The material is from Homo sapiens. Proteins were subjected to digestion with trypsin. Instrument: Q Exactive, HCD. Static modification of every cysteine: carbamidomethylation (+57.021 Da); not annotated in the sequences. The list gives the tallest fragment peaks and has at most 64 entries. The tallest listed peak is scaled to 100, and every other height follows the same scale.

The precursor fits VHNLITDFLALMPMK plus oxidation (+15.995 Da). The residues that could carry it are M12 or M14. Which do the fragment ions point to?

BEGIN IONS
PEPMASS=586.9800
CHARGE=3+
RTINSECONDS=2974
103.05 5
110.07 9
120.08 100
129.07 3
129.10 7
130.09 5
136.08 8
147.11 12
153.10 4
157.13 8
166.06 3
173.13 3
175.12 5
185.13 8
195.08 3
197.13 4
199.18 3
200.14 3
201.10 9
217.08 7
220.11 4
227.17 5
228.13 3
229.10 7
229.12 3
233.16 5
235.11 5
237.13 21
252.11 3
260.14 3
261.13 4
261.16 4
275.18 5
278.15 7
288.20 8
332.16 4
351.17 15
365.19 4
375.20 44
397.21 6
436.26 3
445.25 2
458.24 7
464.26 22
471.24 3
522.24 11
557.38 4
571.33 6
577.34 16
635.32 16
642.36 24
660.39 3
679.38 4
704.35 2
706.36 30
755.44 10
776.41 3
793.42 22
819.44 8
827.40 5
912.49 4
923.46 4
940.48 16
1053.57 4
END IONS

The signal assigned to y2 at 278.15 and y3 at 375.20 is compatible with M12 and not with M14. Localized to M12: VHNLITDFLALM[Oxidation]PMK.

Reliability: firm
Peak assignments: 110.07 [Imm-H]; 120.08 [Imm-F]; 129.10 [y1-H2O]; 130.09 [y1-NH3]; 147.11 [y1]; 157.13 [internal LA-CO]; 185.13 [internal LA]; 199.18 [internal LI-CO]; 200.14 [internal NL-CO]; 201.10 [internal PM-CO]; 217.08 [internal TD]; 227.17 [internal LI]; 228.13 [internal NL]; 229.10 [internal PM]; 233.16 [internal FL-CO]; 237.13 [b2]; 252.11 [internal HN]; 260.14 [y2-H2O]; 261.13 [y2-NH3]; 261.16 [internal FL]; 278.15 [y2]; 332.16 [internal ALM[Oxidation]]; 351.17 [b3]; 365.19 [internal HNL]; 375.20 [y3]; 397.21 [b7++]; 436.26 [a4]; 445.25 [internal LALM[Oxidation]]; 458.24 [y4-CH4SO]; 464.26 [b4]; 522.24 [y4]; 571.33 [y5-CH4SO]; 577.34 [b5]; 635.32 [y5]; 642.36 [y6-CH4SO]; 660.39 [b6-H2O]; 706.36 [y6]; 755.44 [y7-CH4SO]; 793.42 [b7]; 819.44 [y7]; 912.49 [a8]; 923.46 [b8-NH3]; 940.48 [b8]; 1053.57 [b9]